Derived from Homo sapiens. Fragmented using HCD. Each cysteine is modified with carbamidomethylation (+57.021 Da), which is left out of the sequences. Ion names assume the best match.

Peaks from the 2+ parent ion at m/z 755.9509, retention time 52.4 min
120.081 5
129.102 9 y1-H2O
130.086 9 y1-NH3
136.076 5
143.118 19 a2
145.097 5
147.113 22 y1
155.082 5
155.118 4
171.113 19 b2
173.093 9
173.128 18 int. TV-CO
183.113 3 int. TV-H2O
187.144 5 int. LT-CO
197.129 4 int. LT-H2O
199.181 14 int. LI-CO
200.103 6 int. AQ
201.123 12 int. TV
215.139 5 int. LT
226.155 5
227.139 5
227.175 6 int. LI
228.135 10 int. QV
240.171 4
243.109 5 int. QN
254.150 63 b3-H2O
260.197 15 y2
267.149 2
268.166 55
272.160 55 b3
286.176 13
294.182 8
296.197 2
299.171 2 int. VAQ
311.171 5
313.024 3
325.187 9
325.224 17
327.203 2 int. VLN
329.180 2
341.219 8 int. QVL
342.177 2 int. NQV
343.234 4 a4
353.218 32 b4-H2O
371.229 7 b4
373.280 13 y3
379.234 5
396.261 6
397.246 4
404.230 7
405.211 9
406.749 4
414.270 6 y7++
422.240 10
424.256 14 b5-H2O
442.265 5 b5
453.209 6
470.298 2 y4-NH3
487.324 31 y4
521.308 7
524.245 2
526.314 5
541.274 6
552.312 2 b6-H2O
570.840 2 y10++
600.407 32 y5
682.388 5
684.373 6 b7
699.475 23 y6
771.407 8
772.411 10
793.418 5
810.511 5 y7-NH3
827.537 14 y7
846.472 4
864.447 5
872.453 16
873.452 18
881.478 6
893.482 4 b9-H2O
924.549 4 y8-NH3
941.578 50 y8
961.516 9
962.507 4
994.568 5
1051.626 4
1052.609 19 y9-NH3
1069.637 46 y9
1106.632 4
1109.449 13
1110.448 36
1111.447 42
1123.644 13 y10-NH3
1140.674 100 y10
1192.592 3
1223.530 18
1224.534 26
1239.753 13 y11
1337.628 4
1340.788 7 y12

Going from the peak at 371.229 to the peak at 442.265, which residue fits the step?
The match is alanine (A): gap 71.036, residue mass 71.037.

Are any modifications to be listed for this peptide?
No, none to report.

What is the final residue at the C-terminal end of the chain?
K = lysine.

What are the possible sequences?
GLTVAQNQVLNLIK, probability 99%

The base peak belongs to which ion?
m/z 1140.674, ion y10, the last 10 residues (AQNQVLNLIK), charge 1+.

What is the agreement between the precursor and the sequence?
Calculated m/z 755.9512 implies an error of -0.4 ppm.

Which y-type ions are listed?
y1, y2, y3, y4, y5, y6, y7, y8, y9, y10, y11 and y12.

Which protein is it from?
Replication protein A 32 kDa subunit (RPA2, P15927), residues 204 to 217.